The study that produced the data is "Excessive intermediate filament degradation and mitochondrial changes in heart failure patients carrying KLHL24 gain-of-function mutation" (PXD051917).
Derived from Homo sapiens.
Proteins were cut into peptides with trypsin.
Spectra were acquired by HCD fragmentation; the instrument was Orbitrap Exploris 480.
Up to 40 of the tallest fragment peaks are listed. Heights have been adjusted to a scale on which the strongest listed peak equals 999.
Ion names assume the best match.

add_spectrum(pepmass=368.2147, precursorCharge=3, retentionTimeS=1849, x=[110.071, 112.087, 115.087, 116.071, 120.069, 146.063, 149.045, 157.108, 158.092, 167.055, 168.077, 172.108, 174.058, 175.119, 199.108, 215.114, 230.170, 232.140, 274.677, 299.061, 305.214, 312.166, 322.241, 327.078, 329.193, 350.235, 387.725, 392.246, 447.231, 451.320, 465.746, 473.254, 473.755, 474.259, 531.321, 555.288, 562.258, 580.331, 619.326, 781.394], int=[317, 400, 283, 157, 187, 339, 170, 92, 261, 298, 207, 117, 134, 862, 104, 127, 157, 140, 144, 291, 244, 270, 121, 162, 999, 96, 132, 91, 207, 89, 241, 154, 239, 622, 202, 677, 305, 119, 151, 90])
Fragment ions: y1 at 175.119 | y2 at 232.140 | y3 at 329.193 | y5 at 555.288 | b1 at 392.246 | b2^2+ at 274.677 | b4^2+ at 387.725 | y1-H2O at 157.108 | y1-NH3 at 158.092 | y2-NH3 at 215.114 | y3-NH3 at 312.166 | b2-NH3 at 531.321 | imm R-NH3 at 112.087 | cleaved tag at 305.214
Best hit: (tmtpro)-SRPEPGR
Match probability: 99%
Mods: a TMTpro tag on the N-terminus; Precursor error: +0.7 ppm; Explained intensity: 46%; Bonds covered: 5 of 6; Observed mass: 1101.622 Da; Residues whose order the peaks leave open: P3-E4